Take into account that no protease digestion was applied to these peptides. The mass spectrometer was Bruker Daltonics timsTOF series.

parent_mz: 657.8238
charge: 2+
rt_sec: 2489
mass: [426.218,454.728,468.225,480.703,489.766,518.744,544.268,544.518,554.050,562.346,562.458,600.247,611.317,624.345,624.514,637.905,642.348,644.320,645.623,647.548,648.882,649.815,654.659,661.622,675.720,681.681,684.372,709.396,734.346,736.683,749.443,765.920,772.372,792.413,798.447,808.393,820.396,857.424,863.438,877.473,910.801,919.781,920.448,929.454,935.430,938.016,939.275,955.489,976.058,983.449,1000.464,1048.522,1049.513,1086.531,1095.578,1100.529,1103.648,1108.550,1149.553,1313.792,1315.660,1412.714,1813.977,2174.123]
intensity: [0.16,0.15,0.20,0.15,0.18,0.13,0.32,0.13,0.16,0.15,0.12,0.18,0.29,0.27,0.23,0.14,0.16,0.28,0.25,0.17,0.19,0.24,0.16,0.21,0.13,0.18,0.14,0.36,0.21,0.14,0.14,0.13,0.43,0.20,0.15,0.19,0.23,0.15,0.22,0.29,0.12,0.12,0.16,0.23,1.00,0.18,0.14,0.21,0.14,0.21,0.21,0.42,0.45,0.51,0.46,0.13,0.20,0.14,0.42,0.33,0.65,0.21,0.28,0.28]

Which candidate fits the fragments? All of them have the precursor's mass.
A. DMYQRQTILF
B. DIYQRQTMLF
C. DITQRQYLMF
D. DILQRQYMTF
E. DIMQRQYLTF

E.

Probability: 99%
Peak annotations: {"y7": 955.489, "y8 +M": 1086.531, "b5": 644.320, "b6 +Q": 772.372, "b7 +Y": 935.430, "b7++": 468.225, "b8 +L": 1048.522, "b9 +T": 1149.553, "int MQRQ": 544.268, "b8 isotope": 1049.513}